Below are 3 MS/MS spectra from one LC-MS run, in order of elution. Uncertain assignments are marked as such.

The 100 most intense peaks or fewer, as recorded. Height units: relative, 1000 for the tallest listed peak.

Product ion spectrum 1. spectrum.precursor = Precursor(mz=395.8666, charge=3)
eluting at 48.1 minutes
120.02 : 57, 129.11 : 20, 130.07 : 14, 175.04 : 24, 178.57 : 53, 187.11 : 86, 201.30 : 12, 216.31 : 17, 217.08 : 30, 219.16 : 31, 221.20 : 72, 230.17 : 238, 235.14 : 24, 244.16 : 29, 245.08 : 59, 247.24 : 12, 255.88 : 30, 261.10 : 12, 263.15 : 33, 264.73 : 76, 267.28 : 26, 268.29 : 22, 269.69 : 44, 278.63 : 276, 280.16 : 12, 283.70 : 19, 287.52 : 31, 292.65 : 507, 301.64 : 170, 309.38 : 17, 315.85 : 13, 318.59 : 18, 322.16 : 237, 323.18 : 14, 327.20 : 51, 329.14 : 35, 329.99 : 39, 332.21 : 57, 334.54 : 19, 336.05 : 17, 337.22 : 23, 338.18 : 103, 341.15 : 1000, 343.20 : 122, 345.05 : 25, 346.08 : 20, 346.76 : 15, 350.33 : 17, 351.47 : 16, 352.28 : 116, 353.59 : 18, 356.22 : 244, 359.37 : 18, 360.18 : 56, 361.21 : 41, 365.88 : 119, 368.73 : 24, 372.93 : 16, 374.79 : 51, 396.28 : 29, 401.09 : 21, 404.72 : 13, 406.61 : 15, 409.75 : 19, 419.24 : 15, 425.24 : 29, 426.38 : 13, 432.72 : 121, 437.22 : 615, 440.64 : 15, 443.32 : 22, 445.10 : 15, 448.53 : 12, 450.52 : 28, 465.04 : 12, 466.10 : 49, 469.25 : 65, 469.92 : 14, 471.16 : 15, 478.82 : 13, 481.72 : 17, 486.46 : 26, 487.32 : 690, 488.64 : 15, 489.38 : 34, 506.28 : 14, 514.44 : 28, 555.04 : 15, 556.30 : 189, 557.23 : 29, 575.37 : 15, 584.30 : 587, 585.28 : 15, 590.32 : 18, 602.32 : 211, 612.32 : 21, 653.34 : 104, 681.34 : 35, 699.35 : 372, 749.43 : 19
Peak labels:
175.04  y_1
322.16  y_2
437.22  y_3
584.30  y_4
699.35  y_5
230.17  b_2
487.32  b_5
244.16  b_5++
602.32  b_6
301.64  b_6++
432.72  b_8++
341.15  y_5-H2O++
356.22  b_4-H2O
469.25  b_5-H2O
292.65  y_4++ or b_6-H2O++
120.02  F immonium
585.28  y_4 isotope
Proposed sequence: KTGSIS[Formyl]FDFR (0.90)
Modifications: formylation on S6; Error: -3.9 ppm; Matched intensity: 63%

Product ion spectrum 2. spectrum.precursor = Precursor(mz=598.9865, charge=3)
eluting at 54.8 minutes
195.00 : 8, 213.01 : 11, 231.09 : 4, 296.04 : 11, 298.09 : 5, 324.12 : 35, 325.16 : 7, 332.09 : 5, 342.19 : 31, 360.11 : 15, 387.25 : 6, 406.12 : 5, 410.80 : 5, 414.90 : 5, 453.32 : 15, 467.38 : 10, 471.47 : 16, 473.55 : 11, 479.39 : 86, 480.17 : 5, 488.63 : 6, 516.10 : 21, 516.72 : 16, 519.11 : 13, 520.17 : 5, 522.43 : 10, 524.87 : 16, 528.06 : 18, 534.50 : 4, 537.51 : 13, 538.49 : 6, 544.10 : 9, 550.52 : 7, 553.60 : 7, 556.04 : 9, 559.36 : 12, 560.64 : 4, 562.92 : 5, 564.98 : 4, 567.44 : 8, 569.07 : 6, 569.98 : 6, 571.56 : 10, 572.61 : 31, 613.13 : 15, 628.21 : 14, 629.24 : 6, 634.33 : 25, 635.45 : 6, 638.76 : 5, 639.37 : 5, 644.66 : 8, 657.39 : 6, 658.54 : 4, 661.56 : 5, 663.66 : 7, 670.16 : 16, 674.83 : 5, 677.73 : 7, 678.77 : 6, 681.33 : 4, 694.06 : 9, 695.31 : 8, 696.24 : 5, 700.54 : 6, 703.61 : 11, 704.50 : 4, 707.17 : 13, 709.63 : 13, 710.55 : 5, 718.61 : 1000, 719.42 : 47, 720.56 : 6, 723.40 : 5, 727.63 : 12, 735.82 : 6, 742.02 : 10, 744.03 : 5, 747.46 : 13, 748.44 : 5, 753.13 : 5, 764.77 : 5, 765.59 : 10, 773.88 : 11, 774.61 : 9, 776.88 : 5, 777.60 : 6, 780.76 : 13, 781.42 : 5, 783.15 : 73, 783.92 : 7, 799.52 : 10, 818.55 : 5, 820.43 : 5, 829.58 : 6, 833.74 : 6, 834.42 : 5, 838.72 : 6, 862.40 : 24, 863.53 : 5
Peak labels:
718.61  y_13++
479.39  y_13+++
783.15  y_14++
342.19  b_3-H2O
Proposed sequence: [Formyl]-TTEPNGLILFSHGKPR (0.25) / TT[Formyl]EPNGLILFSHGKPR (0.05) / T[Formyl]TEPNGLILFSHGKPR (0.05)
Too few site-determining ions to place the modification firmly.

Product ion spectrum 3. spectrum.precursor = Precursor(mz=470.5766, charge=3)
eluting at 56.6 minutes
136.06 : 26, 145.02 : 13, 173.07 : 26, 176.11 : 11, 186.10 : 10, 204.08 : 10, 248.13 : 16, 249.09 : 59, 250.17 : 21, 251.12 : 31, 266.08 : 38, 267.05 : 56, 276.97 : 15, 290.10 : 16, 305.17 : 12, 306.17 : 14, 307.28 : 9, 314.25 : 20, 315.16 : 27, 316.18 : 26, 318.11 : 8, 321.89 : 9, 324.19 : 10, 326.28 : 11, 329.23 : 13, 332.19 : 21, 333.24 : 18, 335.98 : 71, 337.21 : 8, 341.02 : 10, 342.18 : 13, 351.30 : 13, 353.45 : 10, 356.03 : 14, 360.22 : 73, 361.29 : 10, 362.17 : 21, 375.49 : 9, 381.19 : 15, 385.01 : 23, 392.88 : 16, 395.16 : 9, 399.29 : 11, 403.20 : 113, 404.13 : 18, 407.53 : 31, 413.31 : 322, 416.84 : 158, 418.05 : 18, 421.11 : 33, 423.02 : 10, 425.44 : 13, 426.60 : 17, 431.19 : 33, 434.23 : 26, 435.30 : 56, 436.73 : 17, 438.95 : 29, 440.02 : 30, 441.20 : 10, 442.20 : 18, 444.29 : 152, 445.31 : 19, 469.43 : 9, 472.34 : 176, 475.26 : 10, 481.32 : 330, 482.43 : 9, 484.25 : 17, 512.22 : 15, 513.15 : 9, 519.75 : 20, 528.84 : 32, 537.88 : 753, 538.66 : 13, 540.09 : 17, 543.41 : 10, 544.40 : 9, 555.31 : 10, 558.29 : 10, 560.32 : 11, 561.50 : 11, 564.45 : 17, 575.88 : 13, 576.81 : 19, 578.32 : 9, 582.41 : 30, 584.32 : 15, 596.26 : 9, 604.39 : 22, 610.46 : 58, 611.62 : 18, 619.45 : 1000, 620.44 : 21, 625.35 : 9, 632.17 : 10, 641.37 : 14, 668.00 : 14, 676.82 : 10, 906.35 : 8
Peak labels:
332.19  y_3
582.41  y_5
416.84  y_7++
481.32  y_8++
537.88  y_9++
619.45  y_10++
413.31  y_10+++
173.07  b_2
335.98  b_3
403.20  b_10+++
431.19  b_4-H2O
136.06  Y immonium
Proposed sequence: GDYLELHIHQGK (0.99)
Modifications: none; Error: -1.4 ppm; Matched intensity: 61%

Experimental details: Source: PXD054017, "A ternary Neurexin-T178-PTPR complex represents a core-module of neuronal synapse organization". Species in the dataset: Mus musculus and Rattus norvegicus. Recorded for this sample: material: brain membrane fraction; treatment: affinity purification with anti-NRX1-3; method: Orbitrap Elite, CID top10. Protein cleavage by trypsin. Note that fragmentation was by CID. Fragments were measured at unit resolution, so match them within 0.5 m/z.